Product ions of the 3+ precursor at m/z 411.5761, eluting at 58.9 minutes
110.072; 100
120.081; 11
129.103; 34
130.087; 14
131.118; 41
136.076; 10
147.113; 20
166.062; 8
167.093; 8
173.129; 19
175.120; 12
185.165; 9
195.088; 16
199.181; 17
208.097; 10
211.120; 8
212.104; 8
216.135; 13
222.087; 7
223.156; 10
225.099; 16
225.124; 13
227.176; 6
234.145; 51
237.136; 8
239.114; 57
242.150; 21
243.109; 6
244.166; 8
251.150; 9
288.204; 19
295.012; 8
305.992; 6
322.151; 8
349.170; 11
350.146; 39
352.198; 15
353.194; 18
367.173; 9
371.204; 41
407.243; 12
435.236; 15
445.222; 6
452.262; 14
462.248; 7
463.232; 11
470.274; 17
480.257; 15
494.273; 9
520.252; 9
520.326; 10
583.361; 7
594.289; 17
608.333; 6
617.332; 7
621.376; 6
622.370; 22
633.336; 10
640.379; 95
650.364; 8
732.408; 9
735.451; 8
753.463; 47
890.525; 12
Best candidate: LQTHIGLVHSK
Certainty: 0.99
Elemental formula: C55H93N17O15
Theoretical neutral mass: 1231.7037 Da
Mass error: +2.2 ppm
Measured neutral mass: 1231.706 Da
Stretches of unproven order: L1-Q2
Interpreted peaks:
m/z 147.11: y1
m/z 234.15: y2
m/z 371.20: y3
m/z 470.27: y4
m/z 583.36: y5
m/z 640.38: y6
m/z 753.46: y7
m/z 890.53: y8
m/z 242.15: b2
m/z 480.26: b4
m/z 650.36: b6
m/z 129.10: y1-H2O
m/z 130.09: y1-NH3
m/z 216.14: y2-H2O
m/z 353.19: y3-H2O
m/z 452.26: y4-H2O
m/z 622.37: y6-H2O
m/z 735.45: y7-H2O
m/z 225.12: b2-NH3
m/z 462.25: b4-H2O
m/z 463.23: b4-NH3
m/z 633.34: b6-NH3
m/z 211.12: internal TH-CO
m/z 223.16: internal HI-CO
m/z 225.10: internal HS
m/z 237.14: internal VH
m/z 239.11: internal TH
m/z 251.15: internal HI
m/z 352.20: internal THI
m/z 367.17: internal QTH
m/z 407.24: internal GLVH
m/z 110.07: immonium H

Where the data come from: Organism(s): Homo sapiens. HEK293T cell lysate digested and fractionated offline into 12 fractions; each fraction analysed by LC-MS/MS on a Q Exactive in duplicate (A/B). The sample: strain: HEK293T; material: cells; method: Q Exactive, data-dependent MS/MS. Cleaved with trypsin. The technique used to fragment the peptides was HCD.